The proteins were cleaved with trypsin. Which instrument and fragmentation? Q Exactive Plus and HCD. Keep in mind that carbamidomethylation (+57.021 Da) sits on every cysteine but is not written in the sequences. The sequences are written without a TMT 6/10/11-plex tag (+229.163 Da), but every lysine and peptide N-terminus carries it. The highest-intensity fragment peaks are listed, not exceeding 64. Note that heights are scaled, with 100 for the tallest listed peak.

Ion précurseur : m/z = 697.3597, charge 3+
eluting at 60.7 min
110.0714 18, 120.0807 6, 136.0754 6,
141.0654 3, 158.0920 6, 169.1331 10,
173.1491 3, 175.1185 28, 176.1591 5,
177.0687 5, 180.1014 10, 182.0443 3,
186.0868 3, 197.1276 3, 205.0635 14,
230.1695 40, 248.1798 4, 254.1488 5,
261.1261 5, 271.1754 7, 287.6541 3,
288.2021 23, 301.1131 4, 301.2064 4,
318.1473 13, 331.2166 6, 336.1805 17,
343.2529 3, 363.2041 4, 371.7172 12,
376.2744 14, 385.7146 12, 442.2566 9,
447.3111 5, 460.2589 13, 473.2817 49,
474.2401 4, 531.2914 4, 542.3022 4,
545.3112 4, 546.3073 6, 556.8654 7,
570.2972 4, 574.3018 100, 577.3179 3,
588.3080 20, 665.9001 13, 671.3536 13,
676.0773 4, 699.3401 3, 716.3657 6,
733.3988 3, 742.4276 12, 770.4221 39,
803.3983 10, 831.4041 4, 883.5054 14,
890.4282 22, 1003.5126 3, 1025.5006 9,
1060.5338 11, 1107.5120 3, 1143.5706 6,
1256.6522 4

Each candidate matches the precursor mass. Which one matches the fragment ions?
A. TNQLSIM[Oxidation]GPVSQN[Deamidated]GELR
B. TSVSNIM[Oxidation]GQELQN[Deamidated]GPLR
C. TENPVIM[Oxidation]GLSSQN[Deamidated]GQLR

TENPVIM[Oxidation]GLSSQN[Deamidated]GQLR (C).

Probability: 99%
Peak identities: 158.0920 y1-NH3 | 169.1331 int. PV-CO | 175.1185 y1 | 177.0687 int. M[Oxidation]G-CO | 186.0868 int. GQ | 197.1276 int. PV | 205.0635 int. M[Oxidation]G | 230.1695 cleaved tag | 261.1261 int. IM[Oxidation] | 271.1754 y2-NH3 | 288.2021 y2 | 301.1131 int. QN[Deamidated]G | 318.1473 int. IM[Oxidation]G | 331.2166 b1 | 460.2589 b2 | 473.2817 y4 | 546.3073 a3 | 574.3018 b3 | 588.3080 y5 | 671.3536 b4 | 699.3401 y6-NH3 | 716.3657 y6 | 742.4276 a5 | 770.4221 b5 | 803.3983 y7 | 883.5054 b6 | 890.4282 y8 | 1003.5126 y9 | 1060.5338 y10 | 1143.5706 y11-CH4SO | 1256.6522 y12-CH4SO